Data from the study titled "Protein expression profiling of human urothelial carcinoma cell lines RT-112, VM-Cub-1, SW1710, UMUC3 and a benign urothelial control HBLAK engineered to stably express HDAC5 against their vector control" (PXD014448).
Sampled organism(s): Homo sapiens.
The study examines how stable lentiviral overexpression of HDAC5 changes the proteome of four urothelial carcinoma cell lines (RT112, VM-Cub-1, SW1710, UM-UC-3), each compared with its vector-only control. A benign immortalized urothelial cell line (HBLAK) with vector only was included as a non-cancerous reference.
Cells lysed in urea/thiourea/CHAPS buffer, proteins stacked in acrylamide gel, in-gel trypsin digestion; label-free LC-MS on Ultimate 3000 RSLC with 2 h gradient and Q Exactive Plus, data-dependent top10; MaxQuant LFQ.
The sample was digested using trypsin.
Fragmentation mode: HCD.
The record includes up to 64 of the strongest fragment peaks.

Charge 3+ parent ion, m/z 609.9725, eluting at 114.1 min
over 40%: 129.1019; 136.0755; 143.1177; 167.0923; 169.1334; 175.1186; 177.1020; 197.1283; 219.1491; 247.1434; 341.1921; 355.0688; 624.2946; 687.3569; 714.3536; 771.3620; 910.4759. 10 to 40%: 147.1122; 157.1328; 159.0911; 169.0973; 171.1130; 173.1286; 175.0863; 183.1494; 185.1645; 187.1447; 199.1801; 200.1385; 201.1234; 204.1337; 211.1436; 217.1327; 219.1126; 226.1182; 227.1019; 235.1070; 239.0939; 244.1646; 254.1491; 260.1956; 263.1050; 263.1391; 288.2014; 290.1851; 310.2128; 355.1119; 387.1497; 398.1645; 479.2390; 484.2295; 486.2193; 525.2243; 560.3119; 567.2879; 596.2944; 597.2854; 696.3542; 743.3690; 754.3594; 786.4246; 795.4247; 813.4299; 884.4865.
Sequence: [+57.0215]-HC[+57.0215]LGVFFPVFAYASR (prob. 75%); H[+57.0215]C[+57.0215]LGVFFPVFAYASR (prob. 10%)
From protein: Condensin complex subunit 3 (NCAPG, Q9BPX3) | Position in protein: 750-764 | Measured neutral mass: 1826.896 Da
Assigned peaks, assuming the first:
136.0755,Imm-Y
167.0923,a1
175.1186,y1
355.1119,b2
525.2243,b4
567.2879,y5
596.2944,a5
624.2946,b5
696.3542,y6-H2O
714.3536,y6
743.3690,a6
771.3620,b6
795.4247,y7-H2O
813.4299,y7
910.4759,y8